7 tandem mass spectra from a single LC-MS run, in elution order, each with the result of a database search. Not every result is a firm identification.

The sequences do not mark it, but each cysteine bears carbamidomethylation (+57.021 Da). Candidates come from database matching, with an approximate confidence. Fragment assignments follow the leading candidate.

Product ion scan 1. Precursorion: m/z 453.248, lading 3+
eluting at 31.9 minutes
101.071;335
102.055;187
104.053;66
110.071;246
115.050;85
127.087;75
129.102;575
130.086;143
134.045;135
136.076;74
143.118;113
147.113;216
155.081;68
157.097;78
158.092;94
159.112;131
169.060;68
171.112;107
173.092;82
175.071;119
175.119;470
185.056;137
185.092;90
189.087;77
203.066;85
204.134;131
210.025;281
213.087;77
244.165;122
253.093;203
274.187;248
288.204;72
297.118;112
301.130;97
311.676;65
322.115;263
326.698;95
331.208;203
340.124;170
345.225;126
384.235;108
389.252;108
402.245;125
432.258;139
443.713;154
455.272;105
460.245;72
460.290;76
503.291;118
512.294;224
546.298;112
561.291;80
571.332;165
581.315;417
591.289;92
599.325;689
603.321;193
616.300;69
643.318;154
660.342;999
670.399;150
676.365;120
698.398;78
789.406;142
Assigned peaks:
101.07,Q immonium
158.09,y1-NH3
175.12,y1
274.19,y2
331.21,y3
384.24,b3
432.26,y4
455.27,b4
512.29,b5
546.30,y5
571.33,a6
581.32,b6-H2O
599.33,b6
603.32,y6
643.32,y7-NH3
660.34,y7
670.40,a7
698.40,b7
Possible sequences:
  RQVAGSVGGNTGVR, probability 99%
Modifications: none

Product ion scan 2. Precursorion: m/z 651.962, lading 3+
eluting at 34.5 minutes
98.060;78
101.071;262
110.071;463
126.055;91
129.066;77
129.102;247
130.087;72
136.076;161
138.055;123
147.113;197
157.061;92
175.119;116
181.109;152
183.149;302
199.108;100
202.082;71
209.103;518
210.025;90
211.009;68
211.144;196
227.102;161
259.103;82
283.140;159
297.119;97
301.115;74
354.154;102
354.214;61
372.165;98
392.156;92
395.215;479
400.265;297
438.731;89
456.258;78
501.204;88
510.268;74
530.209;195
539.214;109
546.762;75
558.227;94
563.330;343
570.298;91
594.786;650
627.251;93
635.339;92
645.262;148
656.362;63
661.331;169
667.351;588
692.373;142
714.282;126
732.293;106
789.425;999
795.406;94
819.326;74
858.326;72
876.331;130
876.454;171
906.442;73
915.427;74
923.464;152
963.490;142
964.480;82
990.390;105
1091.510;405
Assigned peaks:
110.07,H immonium
129.10,y1-H2O
130.09,y1-NH3
136.08,Y immonium
147.11,y1
181.11,a2
199.11,internal PE-CO
202.08,internal NS
209.10,b2
227.10,internal PE
259.10,internal SGN
354.15,b3-H2O
372.17,b3
395.22,y6(2+)
400.27,y3
438.73,y7(2+)
501.20,b4
530.21,b11-H2O(2+)
539.21,b11(2+)
558.23,b5
563.33,y4
627.25,b6-H2O
645.26,b6
692.37,y5
714.28,b7-H2O
732.29,b7
789.43,y6
819.33,b8
876.45,y7
963.49,y8
990.39,b10
Possible sequences:
  HAYEGSSSGNSSPEYPRK with an M+1 precursor, probability 90%
Modifications: none

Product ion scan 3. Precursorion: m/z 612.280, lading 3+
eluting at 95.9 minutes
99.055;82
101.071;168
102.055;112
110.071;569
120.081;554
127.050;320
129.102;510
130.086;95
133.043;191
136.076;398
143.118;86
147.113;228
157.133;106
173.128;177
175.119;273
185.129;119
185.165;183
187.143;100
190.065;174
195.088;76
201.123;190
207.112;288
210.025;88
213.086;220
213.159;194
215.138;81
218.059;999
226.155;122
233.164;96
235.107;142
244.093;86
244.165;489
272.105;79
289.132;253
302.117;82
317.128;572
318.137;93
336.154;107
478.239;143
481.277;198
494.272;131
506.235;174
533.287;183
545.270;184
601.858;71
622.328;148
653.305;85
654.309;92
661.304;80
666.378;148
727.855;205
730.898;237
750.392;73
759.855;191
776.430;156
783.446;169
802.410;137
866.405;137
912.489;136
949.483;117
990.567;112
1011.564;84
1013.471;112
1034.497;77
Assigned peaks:
110.07,H immonium
120.08,F immonium
129.10,y1-H2O
130.09,y1-NH3
133.04,a1
147.11,y1
190.07,a2
218.06,b2
226.16,y2-H2O
244.17,y2
289.13,a3
302.12,internal PGM[Oxidation]
317.13,b3
481.28,y5-CH4SO
506.24,internal PDVGH
545.27,y5
653.31,internal PDVGHF
727.86,y14-CH4SO(2+)
759.86,y14(2+)
802.41,y8-CH4SO
866.41,y8
1013.47,y9
Possible sequences:
  CGVPDVGHFSSFPGM[Oxidation]PK, probability 90%
Modifications: oxidation on M15

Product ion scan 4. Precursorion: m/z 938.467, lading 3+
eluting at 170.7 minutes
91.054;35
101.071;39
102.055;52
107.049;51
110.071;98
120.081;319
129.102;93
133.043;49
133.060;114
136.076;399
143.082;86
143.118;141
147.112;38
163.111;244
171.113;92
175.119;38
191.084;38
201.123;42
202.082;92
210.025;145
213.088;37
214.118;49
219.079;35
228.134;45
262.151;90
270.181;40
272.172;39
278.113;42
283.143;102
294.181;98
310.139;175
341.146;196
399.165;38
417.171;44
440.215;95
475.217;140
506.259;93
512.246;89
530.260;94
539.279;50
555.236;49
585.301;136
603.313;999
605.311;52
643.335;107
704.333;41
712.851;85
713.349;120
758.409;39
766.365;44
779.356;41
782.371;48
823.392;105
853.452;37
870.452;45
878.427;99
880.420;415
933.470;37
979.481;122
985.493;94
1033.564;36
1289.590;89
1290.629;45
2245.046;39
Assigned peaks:
102.06,E immonium
120.08,F immonium
129.10,y1-H2O
136.08,Y immonium
147.11,y1
202.08,b2
213.09,internal DP
214.12,internal NV
228.13,internal LN
278.11,internal GGY
294.18,y2
310.14,internal PPD
341.15,internal PEN
399.17,b4-H2O
417.17,b4
440.22,internal NLDP
506.26,y4
512.25,b5-H2O
530.26,b5
539.28,internal PENVV
585.30,y5-H2O
603.31,y5
643.34,b6
766.37,y6
823.39,y7
853.45,b8-NH3
870.45,b8
880.42,y8
979.48,y9
985.49,b9
Possible sequences:
  NSNTLLNLDPENVVFYVGGYPPDFK with an M+1 precursor, probability 90%
Modifications: none

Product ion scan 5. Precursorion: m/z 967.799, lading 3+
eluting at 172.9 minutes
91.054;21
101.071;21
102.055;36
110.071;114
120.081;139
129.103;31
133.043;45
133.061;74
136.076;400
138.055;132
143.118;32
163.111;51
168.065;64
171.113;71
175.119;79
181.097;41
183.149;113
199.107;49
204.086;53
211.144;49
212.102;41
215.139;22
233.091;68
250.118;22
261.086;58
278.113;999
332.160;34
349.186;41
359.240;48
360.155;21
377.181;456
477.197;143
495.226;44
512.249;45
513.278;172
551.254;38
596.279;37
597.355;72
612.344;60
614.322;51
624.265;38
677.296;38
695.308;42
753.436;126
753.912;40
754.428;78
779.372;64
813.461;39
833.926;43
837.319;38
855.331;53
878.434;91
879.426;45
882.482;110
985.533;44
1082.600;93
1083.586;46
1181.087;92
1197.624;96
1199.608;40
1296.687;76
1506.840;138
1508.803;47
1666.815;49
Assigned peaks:
102.06,E immonium
110.07,H immonium
120.08,F immonium
133.04,C(cam) immonium
136.08,Y immonium
171.11,internal PT-CO
175.12,y1
181.10,internal PT-H2O
183.15,internal PI-CO
199.11,internal PT
211.14,internal PI
250.12,a2
261.09,b2-NH3
278.11,b2
349.19,a3
359.24,y3
360.16,b3-NH3
377.18,b3
477.20,internal PTYD
597.36,y5
624.27,internal PTYDF
695.31,internal PTYDFA
753.44,y7
753.91,y14(2+)
833.93,y15(2+)
882.48,y8
1082.60,y10
1181.09,y21(2+)
1197.62,y11
1296.69,y12
1506.84,y14
Possible sequences:
  YNVYPTYDFACPIVDSIEGVTHALR with an M+1 precursor, probability 90%
Modifications: only the fixed ones

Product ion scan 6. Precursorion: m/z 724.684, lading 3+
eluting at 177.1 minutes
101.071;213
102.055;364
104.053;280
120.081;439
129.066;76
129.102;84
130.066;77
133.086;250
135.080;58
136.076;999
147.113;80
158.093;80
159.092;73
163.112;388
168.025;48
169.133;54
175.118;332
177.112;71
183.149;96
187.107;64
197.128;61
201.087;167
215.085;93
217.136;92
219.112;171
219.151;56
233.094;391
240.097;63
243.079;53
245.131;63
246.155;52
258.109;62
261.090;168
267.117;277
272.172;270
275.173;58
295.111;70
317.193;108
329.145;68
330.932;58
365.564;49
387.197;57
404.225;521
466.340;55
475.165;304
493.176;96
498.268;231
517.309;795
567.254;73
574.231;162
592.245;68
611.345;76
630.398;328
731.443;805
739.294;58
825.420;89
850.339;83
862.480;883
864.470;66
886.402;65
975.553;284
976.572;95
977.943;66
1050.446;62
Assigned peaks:
101.07,Q immonium
102.06,a1
104.05,M immonium
136.08,Y immonium
158.09,y1-NH3
175.12,y1
187.11,internal SV
201.09,internal EA
217.14,internal LM-CO
233.09,a2
240.10,internal EQ-H2O
243.08,b2-H2O
245.13,internal LM
246.16,y2
258.11,internal EQ
261.09,b2
267.12,internal MY-CO
295.11,internal MY
317.19,y3
329.15,internal AEQ
387.20,y4-NH3
404.23,y4
493.18,b4-H2O
517.31,y5
592.25,b5-H2O
630.40,y6
731.44,y7
739.29,b6
850.34,b7-H2O
862.48,y8
975.55,y9
Possible sequences:
  EMYSVEEAEQLMTLISAAR with an M+1 precursor, probability 90%
Modifications: none

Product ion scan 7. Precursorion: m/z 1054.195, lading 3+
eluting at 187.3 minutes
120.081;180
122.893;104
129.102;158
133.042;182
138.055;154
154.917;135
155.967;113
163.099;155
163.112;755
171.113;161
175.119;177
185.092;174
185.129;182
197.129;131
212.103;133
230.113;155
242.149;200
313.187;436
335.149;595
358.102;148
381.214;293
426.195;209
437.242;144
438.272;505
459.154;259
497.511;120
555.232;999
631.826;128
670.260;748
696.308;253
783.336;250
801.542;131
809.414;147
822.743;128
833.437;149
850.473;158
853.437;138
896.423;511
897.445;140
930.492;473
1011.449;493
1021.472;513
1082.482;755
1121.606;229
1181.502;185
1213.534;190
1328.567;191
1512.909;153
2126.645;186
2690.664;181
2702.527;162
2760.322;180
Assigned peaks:
133.04,C(cam) immonium
175.12,y1
185.09,internal PS
185.13,b2
242.15,b3
313.19,b4
335.15,y2
555.23,y4
670.26,y5
783.34,y6
850.47,b9
896.42,y7
1011.45,y8
1082.48,y9
1121.61,b12
1213.53,y10
Possible sequences:
  IAGAPEPLTVTAPSLTIAENMADLIDGYCR with an M+1 precursor, probability 80%
  IAGAPEPLTVTAPSLTIAEN[Deamidated]MADLIDGYCR, probability 10%
The extra dalton could be deamidation or an isotope peak.

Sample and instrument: organism=Homo sapiens. Culture supernatants and isolated exosomes from mock- or RSV-infected epithelial cells; quantitative shotgun proteomics on a Q Exactive. Proteolytic enzyme: trypsin. MS/MS fragmentation: HCD.